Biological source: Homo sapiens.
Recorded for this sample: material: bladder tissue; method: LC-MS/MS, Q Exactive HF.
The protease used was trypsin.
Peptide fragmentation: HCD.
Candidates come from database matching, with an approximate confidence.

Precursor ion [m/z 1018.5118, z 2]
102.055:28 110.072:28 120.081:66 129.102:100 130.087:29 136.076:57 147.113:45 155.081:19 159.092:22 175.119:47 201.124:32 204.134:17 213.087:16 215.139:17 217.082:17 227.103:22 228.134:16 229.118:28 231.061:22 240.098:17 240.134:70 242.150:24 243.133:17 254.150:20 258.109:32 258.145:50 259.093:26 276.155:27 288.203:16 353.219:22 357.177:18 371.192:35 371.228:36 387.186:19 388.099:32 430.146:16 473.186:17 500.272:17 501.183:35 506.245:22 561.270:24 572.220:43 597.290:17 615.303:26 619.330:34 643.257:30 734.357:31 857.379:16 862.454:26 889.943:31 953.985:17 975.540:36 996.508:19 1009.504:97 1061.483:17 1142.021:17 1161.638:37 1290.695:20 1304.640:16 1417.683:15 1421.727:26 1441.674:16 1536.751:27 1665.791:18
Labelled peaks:
ion	m/z
y1-H2O	129.102
precursor-H2O++	1009.504
b2-H2O	240.134
b2	258.145
y1	147.113
y10	1161.638
y8	975.540
b3	371.228
y5	619.330
internal DL-CO	201.124
y6	734.357
y15++	889.943
y1-NH3	130.087
internal DL	229.118
a1	102.055
y13	1536.751
y2	276.155
y7	862.454
internal EE	259.093
y12	1421.727
b5	615.303
y4	506.245
b3-H2O	353.219
y11	1290.695
y3-H2O	387.186
y14	1665.791
b4	500.272
b9	1061.483
b5-H2O	597.290
internal LE	243.133
internal ES	217.082
internal LT	215.139
y16++	953.985
b7-H2O	857.379
b12	1417.683
Assignment: EKLEDMESVLKDLTEEK
Confidence: confident, 99%
Formula: C86H146N20O34S | Precursor mass error: +2.9 ppm | Intensity explained: 59% | Cleavages seen: 14 of 16 | Species: Homo sapiens | Precursor neutral mass: 2035.009 Da